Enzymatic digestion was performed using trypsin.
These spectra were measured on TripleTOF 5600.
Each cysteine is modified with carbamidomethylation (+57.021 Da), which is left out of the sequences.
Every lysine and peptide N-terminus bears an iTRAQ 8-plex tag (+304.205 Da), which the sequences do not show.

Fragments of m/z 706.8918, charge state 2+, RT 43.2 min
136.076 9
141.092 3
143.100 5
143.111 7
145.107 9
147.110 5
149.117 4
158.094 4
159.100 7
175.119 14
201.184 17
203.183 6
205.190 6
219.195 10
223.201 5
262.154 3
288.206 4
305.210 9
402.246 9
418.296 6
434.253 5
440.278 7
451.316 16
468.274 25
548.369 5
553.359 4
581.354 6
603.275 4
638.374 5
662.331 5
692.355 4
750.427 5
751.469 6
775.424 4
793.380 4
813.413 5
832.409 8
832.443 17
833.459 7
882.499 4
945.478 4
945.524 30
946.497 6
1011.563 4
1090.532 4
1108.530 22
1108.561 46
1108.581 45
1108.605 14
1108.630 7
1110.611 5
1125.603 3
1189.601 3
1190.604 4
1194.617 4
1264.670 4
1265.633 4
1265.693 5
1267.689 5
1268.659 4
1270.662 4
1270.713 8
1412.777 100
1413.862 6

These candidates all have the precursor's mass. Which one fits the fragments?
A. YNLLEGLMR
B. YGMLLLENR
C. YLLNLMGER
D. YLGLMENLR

Chosen: D (YLGLMENLR). Matched b and y ion counts: 3 for A, 4 for B, 5 for C and 14 for D.

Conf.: very strong, 99%
Fragment annotation: 175.119 (y1), 288.206 (y2), 402.246 (y3), 662.331 (y5), 775.424 (y6), 832.443 (y7), 945.524 (y8), 468.274 (b1), 581.354 (b2), 638.374 (b3), 751.469 (b4), 882.499 (b5), 1011.563 (b6), 1125.603 (b7), 158.094 (y1-NH3), 1108.561 (b7-NH3), 440.278 (a1), 553.359 (a2), 136.076 (Imm-Y)